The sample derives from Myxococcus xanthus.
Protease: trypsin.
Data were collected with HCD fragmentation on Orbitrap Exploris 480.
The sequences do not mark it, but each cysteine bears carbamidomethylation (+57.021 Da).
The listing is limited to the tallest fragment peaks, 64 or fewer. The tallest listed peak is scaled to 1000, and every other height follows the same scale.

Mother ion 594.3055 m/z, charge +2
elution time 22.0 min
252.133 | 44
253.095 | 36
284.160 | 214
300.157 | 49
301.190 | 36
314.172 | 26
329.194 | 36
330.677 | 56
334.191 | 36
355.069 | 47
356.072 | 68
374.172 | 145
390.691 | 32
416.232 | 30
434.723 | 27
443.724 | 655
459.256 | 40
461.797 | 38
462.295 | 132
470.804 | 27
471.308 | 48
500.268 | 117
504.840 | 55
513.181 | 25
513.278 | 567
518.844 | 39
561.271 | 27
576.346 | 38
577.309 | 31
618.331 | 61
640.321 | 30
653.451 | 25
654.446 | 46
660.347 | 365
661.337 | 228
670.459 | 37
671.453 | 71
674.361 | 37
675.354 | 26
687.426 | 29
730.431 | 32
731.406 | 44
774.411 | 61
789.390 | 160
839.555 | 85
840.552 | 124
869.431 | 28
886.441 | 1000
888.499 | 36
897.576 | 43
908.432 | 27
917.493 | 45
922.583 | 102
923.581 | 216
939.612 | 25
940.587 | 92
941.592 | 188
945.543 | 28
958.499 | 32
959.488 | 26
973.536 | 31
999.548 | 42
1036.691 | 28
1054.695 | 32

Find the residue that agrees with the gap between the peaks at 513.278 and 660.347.
Observed 147.069, residue mass 147.068, matched to phenylalanine (F).

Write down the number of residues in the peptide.
11 residues long.

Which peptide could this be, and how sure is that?
TSLPEFPSPGR, probability 99%

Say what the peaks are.
886.441 is y8, 443.724 is y8 2+, 513.278 is y5, 660.347 is y6, 284.160 is b3-H2O, 789.390 is y7, 374.172 is PEF internal, 500.268 is y9 2+, 330.677 is y6 2+, 329.194 is y3, 434.723 is y8-H2O 2+